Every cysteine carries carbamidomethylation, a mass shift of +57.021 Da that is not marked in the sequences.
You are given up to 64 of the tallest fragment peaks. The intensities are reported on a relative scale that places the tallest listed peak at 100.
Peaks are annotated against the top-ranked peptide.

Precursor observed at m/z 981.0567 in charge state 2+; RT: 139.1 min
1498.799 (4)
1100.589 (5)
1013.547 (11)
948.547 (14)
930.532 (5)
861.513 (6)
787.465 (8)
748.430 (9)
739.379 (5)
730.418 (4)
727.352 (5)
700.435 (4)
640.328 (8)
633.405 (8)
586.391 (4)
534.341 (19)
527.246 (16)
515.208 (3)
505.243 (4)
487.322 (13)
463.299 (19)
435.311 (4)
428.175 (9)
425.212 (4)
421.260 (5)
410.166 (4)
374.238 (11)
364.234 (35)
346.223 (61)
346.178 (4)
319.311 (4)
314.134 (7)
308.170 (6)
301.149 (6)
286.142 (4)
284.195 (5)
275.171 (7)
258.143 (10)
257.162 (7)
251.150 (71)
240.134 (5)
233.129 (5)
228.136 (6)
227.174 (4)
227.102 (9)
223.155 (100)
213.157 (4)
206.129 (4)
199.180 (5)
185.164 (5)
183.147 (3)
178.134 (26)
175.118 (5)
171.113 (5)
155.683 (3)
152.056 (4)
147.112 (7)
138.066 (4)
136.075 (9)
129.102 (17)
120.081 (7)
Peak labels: 147.112 = y1 +K, 275.171 = y2 +Q, 374.238 = y3 +V, 487.322 = y4 +L, 586.391 = y5 +V, 700.435 = y6 +N, 787.465 = y7 +S, 1013.547 = y9 +PE, 1100.589 = y10 +S, 1498.799 = y14, 251.150 = b2 +HI, 364.234 = b3 +L, 463.299 = b4 +V, 534.341 = b5 +A, 633.405 = b6 +V, 748.430 = b7 +D, 861.513 = b8 +L, 948.547 = b9 +S, 129.102 = y1-H2O, 257.162 = y2-H2O, 258.143 = y2-NH3, 346.223 = b3-H2O, 730.418 = b7-H2O, 930.532 = b9-H2O, 223.155 = a2, 171.113 = internal-VA, 185.164 = internal-LV-CO, 199.180 = internal-IL-CO, 213.157 = internal-LV, 227.102 = internal-PE, 227.174 = internal-IL, 284.195 = internal-LVA, 301.149 = internal-SNV, 314.134 = internal-SPE, 428.175 = internal-PESN, 527.246 = internal-PESNV, 640.328 = internal-PESNVL
Proposed peptide: HILVAVDLSPESNVLVQK (99%)
Modified residues: none
Precursor error: -0.2 ppm
Matched intensity: 80%
Bond coverage: 15 of 17
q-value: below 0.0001
Taxon: Proteus mirabilis
Observed mass: 1960.099 Da
Stretches of unproven order: H1-I2, P10-E11

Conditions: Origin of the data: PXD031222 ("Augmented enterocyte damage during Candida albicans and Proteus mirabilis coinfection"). Species listed for the study: Candida albicans and Proteus mirabilis HI4320. Recorded for this sample: strain: HI4320; medium: KBM cell culture medium; treatment: none (unconditioned medium); time: 5 h. Proteins were proteolysed with trypsin. The instrument used was Q Exactive HF.